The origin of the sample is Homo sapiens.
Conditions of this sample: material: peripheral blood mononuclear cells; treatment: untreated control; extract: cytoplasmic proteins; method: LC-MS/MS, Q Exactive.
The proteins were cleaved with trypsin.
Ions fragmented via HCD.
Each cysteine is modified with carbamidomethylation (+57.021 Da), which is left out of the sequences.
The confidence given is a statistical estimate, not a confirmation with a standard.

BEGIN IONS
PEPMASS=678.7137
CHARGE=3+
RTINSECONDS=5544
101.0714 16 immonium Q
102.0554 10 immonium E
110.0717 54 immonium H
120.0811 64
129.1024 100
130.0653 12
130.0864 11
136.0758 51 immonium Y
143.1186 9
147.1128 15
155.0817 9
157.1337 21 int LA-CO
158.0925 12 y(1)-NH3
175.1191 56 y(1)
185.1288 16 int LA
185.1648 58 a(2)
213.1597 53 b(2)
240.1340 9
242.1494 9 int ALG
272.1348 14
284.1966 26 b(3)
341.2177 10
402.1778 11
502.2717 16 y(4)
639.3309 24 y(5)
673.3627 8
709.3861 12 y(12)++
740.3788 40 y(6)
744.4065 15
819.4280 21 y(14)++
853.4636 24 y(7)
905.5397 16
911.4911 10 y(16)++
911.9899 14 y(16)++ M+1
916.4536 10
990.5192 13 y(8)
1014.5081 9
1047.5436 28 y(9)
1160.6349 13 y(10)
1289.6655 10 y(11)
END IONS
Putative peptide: VLALGYKELGHLTHQQAR
Reliability: very strong
Not ruled out: n/a
PTMs: none | Formula: C91H148N28O25 | Matched intensity: 65% | Backbone bonds with an ion: 13 of 17 | Protein match: Endoplasmic reticulum transmembrane helix translocase (ATP13A1, Q9HD20) | Location: 685-702 | Taxon: Homo sapiens | Precursor neutral mass: 2033.119 Da | Order not fixed by the main ion series: V1-L2, G5-Y6, Q15-A17